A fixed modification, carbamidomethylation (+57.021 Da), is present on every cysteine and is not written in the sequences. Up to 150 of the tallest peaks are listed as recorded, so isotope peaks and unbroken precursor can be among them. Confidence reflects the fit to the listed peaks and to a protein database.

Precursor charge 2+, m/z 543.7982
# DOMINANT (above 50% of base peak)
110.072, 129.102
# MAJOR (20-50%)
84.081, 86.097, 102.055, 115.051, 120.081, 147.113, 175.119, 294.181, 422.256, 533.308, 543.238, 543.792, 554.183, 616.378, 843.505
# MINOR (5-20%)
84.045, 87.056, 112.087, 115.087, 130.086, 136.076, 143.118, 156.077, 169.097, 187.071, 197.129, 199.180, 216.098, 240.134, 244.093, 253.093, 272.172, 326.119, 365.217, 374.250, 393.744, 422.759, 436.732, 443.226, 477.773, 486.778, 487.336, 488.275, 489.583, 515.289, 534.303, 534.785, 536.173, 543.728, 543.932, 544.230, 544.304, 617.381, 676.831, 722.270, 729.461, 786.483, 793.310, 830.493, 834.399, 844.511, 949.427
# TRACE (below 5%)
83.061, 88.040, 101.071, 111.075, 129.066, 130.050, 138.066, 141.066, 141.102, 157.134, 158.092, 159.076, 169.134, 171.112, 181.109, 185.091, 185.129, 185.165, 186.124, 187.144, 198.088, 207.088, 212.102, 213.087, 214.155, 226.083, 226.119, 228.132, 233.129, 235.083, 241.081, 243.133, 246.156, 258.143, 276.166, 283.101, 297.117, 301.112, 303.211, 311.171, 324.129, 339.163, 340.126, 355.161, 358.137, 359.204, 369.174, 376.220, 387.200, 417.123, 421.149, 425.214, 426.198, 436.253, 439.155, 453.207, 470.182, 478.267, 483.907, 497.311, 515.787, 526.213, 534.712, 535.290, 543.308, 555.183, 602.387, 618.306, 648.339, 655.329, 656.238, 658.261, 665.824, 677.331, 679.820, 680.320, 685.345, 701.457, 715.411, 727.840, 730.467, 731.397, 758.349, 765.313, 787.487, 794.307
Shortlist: {"GGEGGLELARK": 0.99}
Modified residues: none; Formula: C45H79N15O16; Intensity explained: 39%; Backbone bonds with an ion: 10 of 10
Assigned peaks: y1 147.113 | y2 303.211 | y3 374.250 | y4 487.336 | y5 616.378 | y6 729.461 | y7 786.483 | y7++ 393.744 | y8 843.505 | y8++ 422.256 | y9++ 486.778 | y10++ 515.289 | b2 115.051 | b3 244.093 | b4 301.112 | b5 358.137 | y1-H2O 129.102 | y1-NH3 130.086 | y9-H2O++ 477.773 | y9-NH3++ 478.267 | b3-H2O 226.083 | b4-H2O 283.101 | b5-H2O 340.126 | b6-H2O 453.207 | a2 87.056 | a3 216.098 | int. GGL 228.132 | E-H2O immonium 84.045 | K-NH3 immonium 84.081 | L/I immonium 86.097 | E immonium 102.055 | R-NH3 immonium 112.087 | y8++ isotope 422.759 | y10++ isotope 515.787 | y5 isotope 617.381 | y6 isotope 730.467 | y7 isotope 787.487 | y8 isotope 844.511
Looks chimeric with: HDADDPAAFK, charge 2, m/z 543.75; its peaks: b2 253.093 | y2 294.181 | b3 324.129 | y3 365.217 | y4 436.253 | b4 439.155 | y5 533.308 | b5 554.183 | y6 648.339 | b7 722.270 | b8 793.310 | y8 834.399 | y9 949.427

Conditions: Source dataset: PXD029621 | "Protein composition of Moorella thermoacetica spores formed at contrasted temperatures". Sampled organism(s): Moorella thermoacetica ATCC 39073. Sample conditions: strain: ATCC 39073; material: spores; treatment: sporulation at 55 °C; medium: meat liver agar; extract: total spore protein extract. The peptides come from proteins digested with trypsin. Instrument and fragmentation method: Exactive Plus, HCD.